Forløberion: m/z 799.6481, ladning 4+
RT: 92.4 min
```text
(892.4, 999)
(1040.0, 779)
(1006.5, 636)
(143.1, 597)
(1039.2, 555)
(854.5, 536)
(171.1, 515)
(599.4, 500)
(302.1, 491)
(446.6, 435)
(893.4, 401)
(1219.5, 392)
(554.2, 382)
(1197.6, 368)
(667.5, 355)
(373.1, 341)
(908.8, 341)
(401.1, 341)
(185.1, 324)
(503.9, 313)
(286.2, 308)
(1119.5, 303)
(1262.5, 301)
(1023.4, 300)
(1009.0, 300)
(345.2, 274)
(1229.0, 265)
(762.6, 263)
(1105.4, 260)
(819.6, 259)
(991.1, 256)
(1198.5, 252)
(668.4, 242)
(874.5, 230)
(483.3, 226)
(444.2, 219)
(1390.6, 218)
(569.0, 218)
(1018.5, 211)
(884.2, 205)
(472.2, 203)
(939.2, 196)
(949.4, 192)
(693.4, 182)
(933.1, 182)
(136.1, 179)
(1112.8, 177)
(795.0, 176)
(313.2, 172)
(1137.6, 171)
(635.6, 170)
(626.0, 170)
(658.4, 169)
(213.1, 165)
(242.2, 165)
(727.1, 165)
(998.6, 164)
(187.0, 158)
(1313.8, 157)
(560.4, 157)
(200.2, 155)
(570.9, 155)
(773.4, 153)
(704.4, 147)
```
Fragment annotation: y(5) at 483.3 | y(5)^2 at 242.2 | y(6) +A at 554.2 | y(7) +L at 667.5 | y(9) +PQ at 892.4 | y(9)^2 at 446.6 | y(10) +N at 1006.5 | y(10)^2 at 503.9 | y(11) +I at 1119.5 | y(11)^2 at 560.4 | y(24)^3 at 908.8 | b(2) +VA at 171.1 | b(3) +D at 286.2 | b(4) +D at 401.1 | b(5) +A at 472.2 | b(11) at 1197.6 | b(11)^2 at 599.4 | b(18)^2 at 1039.2 | y(9)-H2O at 874.5 | y(18)-H2O^2 at 991.1 | a(2) at 143.1 | a(5) at 444.2 | Imm-Y at 136.1 | y(9) 13C at 893.4 | b(11) 13C at 1198.5
Proposed sequence: VADDAPLMERVEYMLQSQINPQLAGHGGR
Reliability: 0.99
Modifications: none
Matched intensity: 49%
Cleavages seen: 11 of 28
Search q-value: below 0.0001
Measured neutral mass: 3194.563 Da
Residues the ladder does not order: V1-A2, P6-V11, E12-Q18, P21-Q22, G25-R29

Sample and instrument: Digestion protease: trypsin. Tandem mass spectra were obtained on Orbitrap Fusion by means of HCD fragmentation. Low-resolution MS/MS; allow 0.5 m/z on fragment masses.